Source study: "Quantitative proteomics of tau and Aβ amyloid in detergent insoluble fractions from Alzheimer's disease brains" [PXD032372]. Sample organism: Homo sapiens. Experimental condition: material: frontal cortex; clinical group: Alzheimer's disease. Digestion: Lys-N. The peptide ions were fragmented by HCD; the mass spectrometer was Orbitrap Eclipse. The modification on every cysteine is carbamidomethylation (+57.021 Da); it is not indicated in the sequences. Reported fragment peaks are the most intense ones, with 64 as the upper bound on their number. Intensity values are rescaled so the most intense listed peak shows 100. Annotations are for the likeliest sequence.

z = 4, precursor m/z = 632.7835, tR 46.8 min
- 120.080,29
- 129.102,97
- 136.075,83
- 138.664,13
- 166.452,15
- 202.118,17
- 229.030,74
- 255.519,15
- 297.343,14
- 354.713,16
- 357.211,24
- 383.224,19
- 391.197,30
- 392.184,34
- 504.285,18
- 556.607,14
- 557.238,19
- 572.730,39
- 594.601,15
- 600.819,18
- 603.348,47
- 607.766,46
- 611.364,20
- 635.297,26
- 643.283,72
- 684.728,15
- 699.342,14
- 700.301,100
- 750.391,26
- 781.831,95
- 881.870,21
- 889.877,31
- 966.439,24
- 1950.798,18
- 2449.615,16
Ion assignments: 392.18 is y5++; 557.24 is y8++ +QSD; 607.77 is y9++ +T; 643.28 is y10++ +A; 700.30 is y11++ +N; 781.83 is y12++ +Y; 889.88 is y14++ +SE; 504.29 is b4+; 603.35 is b5+ +V; 750.39 is b6+ +M[Oxidation]; 120.08 is imm(F); 136.08 is imm(Y)
Matches:
* KFVEVM[Oxidation]SEYNATQSDYRERC, strong, 90%
PTMs: oxidation on M6; Elemental formula: C106H162N30O38S2; Calculated monoisotopic mass: 2527.1108 Da; Matched intensity: 51%; Backbone bonds with an ion: 9 of 19; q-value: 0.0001; Source protein: Syntaxin-1A (STX1A, Q16623); Order not shown by the fragments: K1-E4, S7-E8, Q13-D15, Y16-C20